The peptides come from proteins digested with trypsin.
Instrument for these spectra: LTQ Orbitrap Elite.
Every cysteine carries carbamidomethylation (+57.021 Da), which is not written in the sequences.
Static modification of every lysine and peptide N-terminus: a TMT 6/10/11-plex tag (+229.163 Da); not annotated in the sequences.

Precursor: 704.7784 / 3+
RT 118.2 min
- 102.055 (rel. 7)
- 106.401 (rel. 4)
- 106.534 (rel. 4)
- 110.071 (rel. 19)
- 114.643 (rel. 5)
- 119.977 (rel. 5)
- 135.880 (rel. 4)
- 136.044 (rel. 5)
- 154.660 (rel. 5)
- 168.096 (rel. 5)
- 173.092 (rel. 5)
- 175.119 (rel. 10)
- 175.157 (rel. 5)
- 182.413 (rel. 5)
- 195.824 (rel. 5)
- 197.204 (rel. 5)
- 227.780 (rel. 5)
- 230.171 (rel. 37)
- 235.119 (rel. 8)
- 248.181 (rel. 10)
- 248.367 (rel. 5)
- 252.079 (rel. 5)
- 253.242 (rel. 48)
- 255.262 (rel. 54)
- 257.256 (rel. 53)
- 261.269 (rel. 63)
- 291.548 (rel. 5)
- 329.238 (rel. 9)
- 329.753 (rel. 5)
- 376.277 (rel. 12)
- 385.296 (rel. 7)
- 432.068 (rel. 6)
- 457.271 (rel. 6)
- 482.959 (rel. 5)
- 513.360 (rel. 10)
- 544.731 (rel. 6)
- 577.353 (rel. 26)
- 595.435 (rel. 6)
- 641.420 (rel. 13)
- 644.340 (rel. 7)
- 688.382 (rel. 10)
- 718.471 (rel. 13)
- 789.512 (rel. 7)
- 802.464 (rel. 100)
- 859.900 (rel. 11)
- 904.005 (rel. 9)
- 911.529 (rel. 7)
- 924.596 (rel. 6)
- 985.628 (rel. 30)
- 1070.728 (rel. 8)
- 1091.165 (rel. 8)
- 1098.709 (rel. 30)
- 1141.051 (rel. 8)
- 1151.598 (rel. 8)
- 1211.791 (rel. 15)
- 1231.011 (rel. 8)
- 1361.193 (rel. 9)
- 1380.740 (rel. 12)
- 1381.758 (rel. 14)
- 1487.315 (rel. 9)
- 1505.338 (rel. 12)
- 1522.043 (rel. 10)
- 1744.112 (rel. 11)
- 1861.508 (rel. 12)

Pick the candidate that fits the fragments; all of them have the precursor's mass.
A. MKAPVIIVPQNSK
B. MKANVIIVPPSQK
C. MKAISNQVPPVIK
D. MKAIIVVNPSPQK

A; MKAPVIIVPQNSK.

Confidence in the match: 99%
Annotation:
376.28  y1 +K
577.35  y3 +NS
802.46  y5 +PQ
718.47  b2 +MK
789.51  b3 +A
985.63  b5 +PV
1098.71  b6 +I
1211.79  b7 +I
688.38  y4-17
230.17  cleaved tag